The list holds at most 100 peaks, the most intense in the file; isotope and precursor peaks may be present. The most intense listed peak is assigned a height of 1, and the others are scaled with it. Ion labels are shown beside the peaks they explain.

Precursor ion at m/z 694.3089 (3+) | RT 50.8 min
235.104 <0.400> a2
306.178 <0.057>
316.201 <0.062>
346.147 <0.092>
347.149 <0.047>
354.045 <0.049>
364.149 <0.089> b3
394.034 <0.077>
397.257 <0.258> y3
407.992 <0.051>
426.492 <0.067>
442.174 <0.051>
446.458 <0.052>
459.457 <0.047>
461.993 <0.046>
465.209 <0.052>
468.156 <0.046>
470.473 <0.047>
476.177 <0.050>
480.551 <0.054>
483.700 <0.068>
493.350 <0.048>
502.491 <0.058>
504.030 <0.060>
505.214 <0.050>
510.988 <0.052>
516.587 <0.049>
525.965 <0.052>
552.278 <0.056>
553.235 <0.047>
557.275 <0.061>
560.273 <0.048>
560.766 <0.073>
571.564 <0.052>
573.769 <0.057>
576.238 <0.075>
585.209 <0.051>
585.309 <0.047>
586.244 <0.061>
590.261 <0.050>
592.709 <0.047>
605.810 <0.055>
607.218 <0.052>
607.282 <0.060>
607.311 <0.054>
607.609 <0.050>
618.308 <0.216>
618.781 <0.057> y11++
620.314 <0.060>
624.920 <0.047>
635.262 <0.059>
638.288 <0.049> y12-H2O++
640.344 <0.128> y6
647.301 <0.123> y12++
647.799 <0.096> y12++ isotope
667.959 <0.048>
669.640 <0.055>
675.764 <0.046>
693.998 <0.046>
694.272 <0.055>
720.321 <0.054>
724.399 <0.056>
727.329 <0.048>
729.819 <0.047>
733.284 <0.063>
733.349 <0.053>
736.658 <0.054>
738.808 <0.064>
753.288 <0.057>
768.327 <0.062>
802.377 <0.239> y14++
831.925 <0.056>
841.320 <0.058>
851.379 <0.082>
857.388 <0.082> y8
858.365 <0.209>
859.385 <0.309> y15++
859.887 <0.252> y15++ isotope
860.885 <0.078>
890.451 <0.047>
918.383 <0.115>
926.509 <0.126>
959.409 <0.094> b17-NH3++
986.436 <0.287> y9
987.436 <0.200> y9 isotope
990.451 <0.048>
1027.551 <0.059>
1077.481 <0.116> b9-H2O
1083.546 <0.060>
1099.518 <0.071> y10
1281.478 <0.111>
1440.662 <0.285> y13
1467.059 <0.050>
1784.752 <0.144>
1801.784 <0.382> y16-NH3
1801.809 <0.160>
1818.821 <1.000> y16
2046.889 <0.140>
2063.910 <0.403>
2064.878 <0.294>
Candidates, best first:
1. DFTNYFGHLEGC[Carbamidomethyl]GADLHK (prob. 0.99)
PTMs: carbamidomethylation on C12
Backbone bonds with an ion: 11 of 17
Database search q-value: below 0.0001
Protein match: Zinc finger ZZ-type and EF-hand domain-containing protein 1 (ZZEF1, O43149)
Species: Homo sapiens

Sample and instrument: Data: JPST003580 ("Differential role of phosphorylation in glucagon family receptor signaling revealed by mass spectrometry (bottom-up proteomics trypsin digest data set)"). Sample source (organism): Homo sapiens. Proteins were digested with trypsin.